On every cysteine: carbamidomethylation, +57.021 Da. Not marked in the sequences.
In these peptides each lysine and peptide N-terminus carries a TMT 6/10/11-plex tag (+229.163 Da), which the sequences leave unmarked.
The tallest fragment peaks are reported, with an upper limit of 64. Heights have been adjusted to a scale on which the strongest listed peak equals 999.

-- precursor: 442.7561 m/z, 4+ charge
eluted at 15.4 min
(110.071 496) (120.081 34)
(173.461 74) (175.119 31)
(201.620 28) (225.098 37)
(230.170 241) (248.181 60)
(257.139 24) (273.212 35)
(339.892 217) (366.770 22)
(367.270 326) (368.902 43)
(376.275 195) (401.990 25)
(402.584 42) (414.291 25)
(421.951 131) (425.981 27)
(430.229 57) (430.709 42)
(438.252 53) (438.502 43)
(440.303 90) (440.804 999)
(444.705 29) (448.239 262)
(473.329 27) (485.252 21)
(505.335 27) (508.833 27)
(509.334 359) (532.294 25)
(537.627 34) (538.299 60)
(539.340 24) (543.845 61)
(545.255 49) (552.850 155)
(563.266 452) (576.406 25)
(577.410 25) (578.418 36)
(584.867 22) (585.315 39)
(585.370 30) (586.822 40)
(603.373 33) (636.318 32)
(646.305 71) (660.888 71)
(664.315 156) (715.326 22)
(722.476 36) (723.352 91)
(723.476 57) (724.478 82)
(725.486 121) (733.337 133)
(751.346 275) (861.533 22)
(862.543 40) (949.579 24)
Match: W[Dioxidation]DTSHFKK
Estimated confidence: 90%
Elemental formula: C73[13C]12H129N16[15N]3O21 | Precursor mass error: +1.6 ppm | Matched intensity: 77% | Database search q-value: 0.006 | Neutral mass: 1766.995 Da
Fragment annotation: 110.071 imm. H, 120.081 imm. F, 225.098 int. SH, 230.170 whole tag, 339.892 y4+++, 367.270 y2++, 368.902 y5+++, 376.275 y1, 402.584 y6+++, 438.252 precursor-H2O++++, 438.502 precursor-NH3++++, 440.804 y3++, 444.705 b5++, 448.239 b1, 505.335 int. FK, 509.334 y4++, 543.845 y5-H2O++, 545.255 b2-H2O, 552.850 y5++, 563.266 b2, 603.373 y6++, 636.318 a3, 646.305 b3-H2O, 660.888 y7++, 664.315 b3, 723.352 a4, 733.337 b4-H2O, 751.346 b4

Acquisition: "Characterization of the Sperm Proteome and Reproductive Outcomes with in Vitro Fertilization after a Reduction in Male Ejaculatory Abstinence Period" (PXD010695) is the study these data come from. Organism: Homo sapiens. Conditions of this sample: material: sperm from semen; clinical group: normal. Proteins were proteolysed with trypsin. Instrument: Orbitrap Fusion (fragmentation by HCD).